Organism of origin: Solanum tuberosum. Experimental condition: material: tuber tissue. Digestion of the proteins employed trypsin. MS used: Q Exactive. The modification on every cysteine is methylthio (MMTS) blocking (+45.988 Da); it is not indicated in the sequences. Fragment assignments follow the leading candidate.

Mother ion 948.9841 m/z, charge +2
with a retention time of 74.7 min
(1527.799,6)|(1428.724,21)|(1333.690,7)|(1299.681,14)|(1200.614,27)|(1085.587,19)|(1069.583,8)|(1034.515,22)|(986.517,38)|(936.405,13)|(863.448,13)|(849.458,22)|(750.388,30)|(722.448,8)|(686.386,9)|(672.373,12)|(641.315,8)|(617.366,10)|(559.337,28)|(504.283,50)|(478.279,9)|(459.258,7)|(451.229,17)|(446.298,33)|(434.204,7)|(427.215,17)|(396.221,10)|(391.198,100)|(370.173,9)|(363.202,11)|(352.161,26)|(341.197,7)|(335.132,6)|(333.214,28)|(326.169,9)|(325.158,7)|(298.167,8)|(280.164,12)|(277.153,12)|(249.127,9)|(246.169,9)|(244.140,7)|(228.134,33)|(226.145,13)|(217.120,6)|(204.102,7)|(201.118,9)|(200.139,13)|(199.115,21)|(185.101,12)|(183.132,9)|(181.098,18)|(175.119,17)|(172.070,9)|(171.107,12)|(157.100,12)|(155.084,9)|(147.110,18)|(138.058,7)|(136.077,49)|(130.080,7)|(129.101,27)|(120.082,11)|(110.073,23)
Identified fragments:
175.12 → y1
750.39 → y7
849.46 → y8
986.52 → y9
1085.59 → y10
1200.61 → y11
1299.68 → y12
1428.72 → y13
1527.80 → y14
863.45 → y16 2+
172.07 → b2
370.17 → b4
352.16 → b4-H2O
451.23 → b5-H2O
641.32 → PTVEVD internal
110.07 → imm. H
120.08 → imm. F
Best candidate: GNPTVEVDVHVSNGVFAR [99%]
Mods: none
Calculated mass: 1895.9490 Da
Precursor mass error: +2.5 ppm
Intensity explained: 29%
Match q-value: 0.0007
Measured neutral mass: 1895.954 Da
Order not shown by the fragments: G1-N2, P3-T4, S12-A17